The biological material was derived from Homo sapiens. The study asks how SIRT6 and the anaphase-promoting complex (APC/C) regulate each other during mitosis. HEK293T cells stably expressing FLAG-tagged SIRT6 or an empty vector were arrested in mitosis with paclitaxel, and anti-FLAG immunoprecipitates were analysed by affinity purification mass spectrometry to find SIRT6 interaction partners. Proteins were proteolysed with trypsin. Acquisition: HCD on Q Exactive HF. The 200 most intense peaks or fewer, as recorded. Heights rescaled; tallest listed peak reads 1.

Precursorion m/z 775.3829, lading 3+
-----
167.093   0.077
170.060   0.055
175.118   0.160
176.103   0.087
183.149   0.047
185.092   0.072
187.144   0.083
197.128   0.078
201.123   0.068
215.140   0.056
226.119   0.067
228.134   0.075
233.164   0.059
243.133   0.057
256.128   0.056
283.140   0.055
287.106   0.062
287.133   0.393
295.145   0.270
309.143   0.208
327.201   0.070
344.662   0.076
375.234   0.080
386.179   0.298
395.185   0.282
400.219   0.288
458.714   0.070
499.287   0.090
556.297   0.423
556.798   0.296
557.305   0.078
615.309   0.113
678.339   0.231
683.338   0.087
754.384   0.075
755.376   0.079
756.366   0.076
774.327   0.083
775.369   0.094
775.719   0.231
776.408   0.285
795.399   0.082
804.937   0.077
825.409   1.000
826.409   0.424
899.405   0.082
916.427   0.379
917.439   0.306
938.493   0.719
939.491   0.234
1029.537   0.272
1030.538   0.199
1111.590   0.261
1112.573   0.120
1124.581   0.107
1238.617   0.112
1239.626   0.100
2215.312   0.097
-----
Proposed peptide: [Carbamidomethyl]-TQIVDC[Carbamidomethyl]AAVANWIFSSELSR (confidence 65%); alternatively another sequence or form (confidence 35%)
Fragment assignments:
mz,ion
825.41,y7
938.49,y8
826.41,y7 isotope
287.13,b2
916.43,b8
917.44,b8 isotope
400.22,b3
939.49,y8 isotope
678.34,y6
175.12,y1
1238.62,y10
1124.58,y9
1239.63,y10 isotope
499.29,b4
375.23,y3
201.12,LS internal
243.13,EL internal
215.14,EL-CO internal